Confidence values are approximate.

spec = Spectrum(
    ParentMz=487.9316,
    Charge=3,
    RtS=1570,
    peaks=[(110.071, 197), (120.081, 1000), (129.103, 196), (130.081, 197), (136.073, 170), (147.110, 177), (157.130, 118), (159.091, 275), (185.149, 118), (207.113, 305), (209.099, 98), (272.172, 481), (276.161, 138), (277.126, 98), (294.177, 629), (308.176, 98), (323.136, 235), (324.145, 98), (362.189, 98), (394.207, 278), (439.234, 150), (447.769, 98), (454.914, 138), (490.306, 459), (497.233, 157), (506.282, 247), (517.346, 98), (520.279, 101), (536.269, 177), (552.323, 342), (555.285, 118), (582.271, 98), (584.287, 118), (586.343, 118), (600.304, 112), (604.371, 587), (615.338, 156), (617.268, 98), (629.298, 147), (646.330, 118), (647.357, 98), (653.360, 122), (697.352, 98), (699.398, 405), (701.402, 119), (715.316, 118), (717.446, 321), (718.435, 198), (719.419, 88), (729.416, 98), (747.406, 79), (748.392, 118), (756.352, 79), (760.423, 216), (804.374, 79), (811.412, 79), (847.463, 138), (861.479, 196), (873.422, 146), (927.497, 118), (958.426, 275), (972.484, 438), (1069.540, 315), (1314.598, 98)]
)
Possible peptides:
  VGHALHELDPVFK (very strong)
Formula: C68H104N18O18; Precursor mass error: -3.2 ppm; Intensity explained: 32%; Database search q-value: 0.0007; Protein's organism: Cucumis melo; Observed mass: 1460.773 Da; Order not fixed by the main ion series: H3-H6, E7-D9
Ion assignments: 120.081 immonium F | 294.177 y2+ | 490.306 y4+ | 972.484 b9+ | 1069.540 b10+ | 110.071 immonium H | 129.103 a2+ | 147.110 y1+ | 615.338 b6+ | 454.914 y12+++ | 847.463 y7+ | 653.360 y11++ | 308.176 b6++

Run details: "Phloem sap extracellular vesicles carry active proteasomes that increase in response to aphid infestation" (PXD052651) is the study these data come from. Sample source (organism): Cucumis melo var. momordica. The sample: material: phloem sap extracellular vesicles. Enzyme: trypsin. Run on TripleTOF 5600.